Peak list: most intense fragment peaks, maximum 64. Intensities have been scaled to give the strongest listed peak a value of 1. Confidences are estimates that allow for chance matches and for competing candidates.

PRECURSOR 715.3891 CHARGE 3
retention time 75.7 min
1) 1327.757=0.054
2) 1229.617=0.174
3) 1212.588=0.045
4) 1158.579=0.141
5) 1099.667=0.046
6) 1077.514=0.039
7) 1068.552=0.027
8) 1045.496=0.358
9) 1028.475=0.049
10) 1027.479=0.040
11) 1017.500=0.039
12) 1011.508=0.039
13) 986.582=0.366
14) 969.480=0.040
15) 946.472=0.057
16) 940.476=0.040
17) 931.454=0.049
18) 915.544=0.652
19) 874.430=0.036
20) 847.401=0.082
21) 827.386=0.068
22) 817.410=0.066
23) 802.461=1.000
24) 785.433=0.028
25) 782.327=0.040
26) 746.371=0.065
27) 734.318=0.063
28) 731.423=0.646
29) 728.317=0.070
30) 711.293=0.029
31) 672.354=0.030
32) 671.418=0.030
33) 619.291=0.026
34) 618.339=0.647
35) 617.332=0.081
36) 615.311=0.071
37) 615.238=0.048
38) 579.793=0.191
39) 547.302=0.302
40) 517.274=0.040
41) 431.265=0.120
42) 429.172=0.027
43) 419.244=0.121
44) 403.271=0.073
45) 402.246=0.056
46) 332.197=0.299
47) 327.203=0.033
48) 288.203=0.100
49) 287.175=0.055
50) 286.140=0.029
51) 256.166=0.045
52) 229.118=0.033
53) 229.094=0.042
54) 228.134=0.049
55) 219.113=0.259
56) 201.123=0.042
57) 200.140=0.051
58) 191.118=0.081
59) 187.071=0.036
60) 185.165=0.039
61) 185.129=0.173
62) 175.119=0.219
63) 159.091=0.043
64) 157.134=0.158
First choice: FALVGEEAGGNLAIALAQMLR (99%)
Modified residues: none
Formula: C95H158N26O28S
Explained intensity: 83%
Backbone bonds with an ion: 18 of 20
Protein: Alpha/beta hydrolase (H16_B1112, Q0K271)
Position in protein: 136-156
Species: Cupriavidus necator
Neutral mass: 2143.145 Da
Order taken from the database: F1-A2, G5-E6
Ion assignments:
1) 1327.757=0.054 <y13+>
2) 1229.617=0.174 <b13+>
3) 1212.588=0.045 <b13-NH3+>
4) 1158.579=0.141 <b12+>
5) 1099.667=0.046 <y10+>
6) 1077.514=0.039 <n/a>
7) 1068.552=0.027 <n/a>
8) 1045.496=0.358 <b11+>
9) 1028.475=0.049 <b11-NH3+>
10) 1027.479=0.040 <b11-H2O+>
11) 1017.500=0.039 <a11+>
12) 1011.508=0.039 <n/a>
13) 986.582=0.366 <y9+>
14) 969.480=0.040 <n/a>
15) 946.472=0.057 <n/a>
16) 940.476=0.040 <n/a>
17) 931.454=0.049 <b10+>
18) 915.544=0.652 <y8+>
19) 874.430=0.036 <b9+>
20) 847.401=0.082 <n/a>
21) 827.386=0.068 <n/a>
22) 817.410=0.066 <b8+>
23) 802.461=1.000 <y7+>
24) 785.433=0.028 <y7-NH3+>
25) 782.327=0.040 <n/a>
26) 746.371=0.065 <b7+>
27) 734.318=0.063 <n/a>
28) 731.423=0.646 <y6+>
29) 728.317=0.070 <n/a>
30) 711.293=0.029 <n/a>
31) 672.354=0.030 <n/a>
32) 671.418=0.030 <n/a>
33) 619.291=0.026 <n/a>
34) 618.339=0.647 <y5+>
35) 617.332=0.081 <b6+>
36) 615.311=0.071 <n/a>
37) 615.238=0.048 <n/a>
38) 579.793=0.191 <n/a>
39) 547.302=0.302 <y4+>
40) 517.274=0.040 <n/a>
41) 431.265=0.120 <b4+>
42) 429.172=0.027 <n/a>
43) 419.244=0.121 <y3+>
44) 403.271=0.073 <a4+>
45) 402.246=0.056 <n/a>
46) 332.197=0.299 <b3+>
47) 327.203=0.033 <n/a>
48) 288.203=0.100 <y2+>
49) 287.175=0.055 <n/a>
50) 286.140=0.029 <int. VGE>
51) 256.166=0.045 <int. AIA>
52) 229.118=0.033 <n/a>
53) 229.094=0.042 <int. GGN>
54) 228.134=0.049 <int. NL>
55) 219.113=0.259 <b2+>
56) 201.123=0.042 <n/a>
57) 200.140=0.051 <int. NL-CO>
58) 191.118=0.081 <a2+>
59) 187.071=0.036 <int. GE>
60) 185.165=0.039 <n/a>
61) 185.129=0.173 <int. AL>
62) 175.119=0.219 <y1+>
63) 159.091=0.043 <n/a>
64) 157.134=0.158 <int. AL-CO>

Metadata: Sample organism: Cupriavidus necator H16. Digested with trypsin. Spectra were recorded on Q Exactive HF using HCD fragmentation.